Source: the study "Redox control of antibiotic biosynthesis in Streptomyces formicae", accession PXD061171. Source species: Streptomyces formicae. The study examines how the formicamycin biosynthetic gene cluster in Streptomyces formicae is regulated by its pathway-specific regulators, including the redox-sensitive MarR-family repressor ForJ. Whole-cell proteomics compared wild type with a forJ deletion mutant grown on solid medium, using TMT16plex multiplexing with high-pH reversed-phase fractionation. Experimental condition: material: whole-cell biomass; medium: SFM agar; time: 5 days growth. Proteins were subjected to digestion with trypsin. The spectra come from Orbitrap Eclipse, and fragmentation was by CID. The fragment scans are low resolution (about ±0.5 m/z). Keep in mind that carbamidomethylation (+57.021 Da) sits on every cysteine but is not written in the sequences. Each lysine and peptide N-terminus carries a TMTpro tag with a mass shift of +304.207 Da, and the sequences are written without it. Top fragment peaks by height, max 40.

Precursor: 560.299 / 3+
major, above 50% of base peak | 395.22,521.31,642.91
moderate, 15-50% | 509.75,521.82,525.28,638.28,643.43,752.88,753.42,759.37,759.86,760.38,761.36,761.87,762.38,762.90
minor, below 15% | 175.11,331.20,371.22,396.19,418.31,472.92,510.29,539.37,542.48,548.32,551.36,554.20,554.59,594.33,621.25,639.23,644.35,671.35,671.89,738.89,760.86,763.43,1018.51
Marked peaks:
175.11 y1
395.22 y3
510.29 y4
638.28 y5
1018.51 y9
509.75 y9(2+)
418.31 b1
331.20 b3(2+)
521.31 b7(2+)
642.91 b9(2+)
671.35 b10(2+)
752.88 b11(2+)
621.25 y5-NH3
554.59 precursor-H2O(3+)
396.19 y3 isotope
639.23 y5 isotope
Candidate: LSRPPADQDGYR
How sure: confident
Monoisotopic mass: 1677.8759 Da
Backbone bonds with an ion: 7 of 11
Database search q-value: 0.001
Species: Streptomyces formicae
Precursor neutral mass: 1677.875 Da
Termini: one end was not made by the enzyme
Residues whose order the peaks leave open: S2-R3, P4-D7